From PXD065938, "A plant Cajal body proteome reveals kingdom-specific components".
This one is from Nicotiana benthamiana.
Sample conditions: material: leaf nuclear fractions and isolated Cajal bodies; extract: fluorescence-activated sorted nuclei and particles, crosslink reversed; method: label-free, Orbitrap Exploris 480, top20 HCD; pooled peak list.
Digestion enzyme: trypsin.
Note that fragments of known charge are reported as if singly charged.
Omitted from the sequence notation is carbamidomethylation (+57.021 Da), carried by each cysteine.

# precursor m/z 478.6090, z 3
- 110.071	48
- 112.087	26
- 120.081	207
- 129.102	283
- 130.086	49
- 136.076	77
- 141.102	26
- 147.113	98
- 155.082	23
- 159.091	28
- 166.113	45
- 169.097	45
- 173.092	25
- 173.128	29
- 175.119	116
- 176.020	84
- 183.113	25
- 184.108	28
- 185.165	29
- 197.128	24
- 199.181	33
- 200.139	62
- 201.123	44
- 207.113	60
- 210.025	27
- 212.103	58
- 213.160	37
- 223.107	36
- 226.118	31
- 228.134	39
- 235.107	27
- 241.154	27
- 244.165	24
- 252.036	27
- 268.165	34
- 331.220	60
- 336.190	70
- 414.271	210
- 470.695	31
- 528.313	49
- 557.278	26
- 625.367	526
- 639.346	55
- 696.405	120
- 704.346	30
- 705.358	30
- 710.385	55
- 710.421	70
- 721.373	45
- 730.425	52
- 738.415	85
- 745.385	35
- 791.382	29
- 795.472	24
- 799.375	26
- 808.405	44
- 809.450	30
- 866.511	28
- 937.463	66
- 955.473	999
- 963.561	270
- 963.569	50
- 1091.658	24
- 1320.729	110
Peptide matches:
* INDKPAVAPNPGLK 0.99
Error: +0.9 ppm; Intensity explained: 42%; Cleavages seen: 11 of 13; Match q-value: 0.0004; Measured neutral mass: 1432.805 Da; Order taken from the database: P11-L13
Peak labels:
- 110.071	48 (n/a)
- 112.087	26 (n/a)
- 120.081	207 (n/a)
- 129.102	283 (y(1)-H2O+)
- 130.086	49 (y(1)-NH3+)
- 136.076	77 (n/a)
- 141.102	26 (n/a)
- 147.113	98 (y(1)+)
- 155.082	23 (n/a)
- 159.091	28 (n/a)
- 166.113	45 (n/a)
- 169.097	45 (n/a)
- 173.092	25 (n/a)
- 173.128	29 (n/a)
- 175.119	116 (n/a)
- 176.020	84 (n/a)
- 183.113	25 (n/a)
- 184.108	28 (n/a)
- 185.165	29 (n/a)
- 197.128	24 (n/a)
- 199.181	33 (n/a)
- 200.139	62 (a(2)+)
- 201.123	44 (n/a)
- 207.113	60 (n/a)
- 210.025	27 (n/a)
- 212.103	58 (n/a)
- 213.160	37 (n/a)
- 223.107	36 (n/a)
- 226.118	31 (n/a)
- 228.134	39 (b(2)+)
- 235.107	27 (n/a)
- 241.154	27 (n/a)
- 244.165	24 (n/a)
- 252.036	27 (n/a)
- 268.165	34 (PAV internal)
- 331.220	60 (n/a)
- 336.190	70 (n/a)
- 414.271	210 (y(4)+)
- 470.695	31 (n/a)
- 528.313	49 (y(5)+)
- 557.278	26 (n/a)
- 625.367	526 (y(6)+)
- 639.346	55 (b(6)+)
- 696.405	120 (y(7)+)
- 704.346	30 (n/a)
- 705.358	30 (n/a)
- 710.385	55 (n/a)
- 710.421	70 (a(7)+)
- 721.373	45 (n/a)
- 730.425	52 (n/a)
- 738.415	85 (b(7)+)
- 745.385	35 (n/a)
- 791.382	29 (n/a)
- 795.472	24 (y(8)+)
- 799.375	26 (n/a)
- 808.405	44 (n/a)
- 809.450	30 (b(8)+)
- 866.511	28 (y(9)+)
- 937.463	66 (n/a)
- 955.473	999 (n/a)
- 963.561	270 (y(10)+)
- 963.569	50 (n/a)
- 1091.658	24 (y(11)+)
- 1320.729	110 (y(13)+)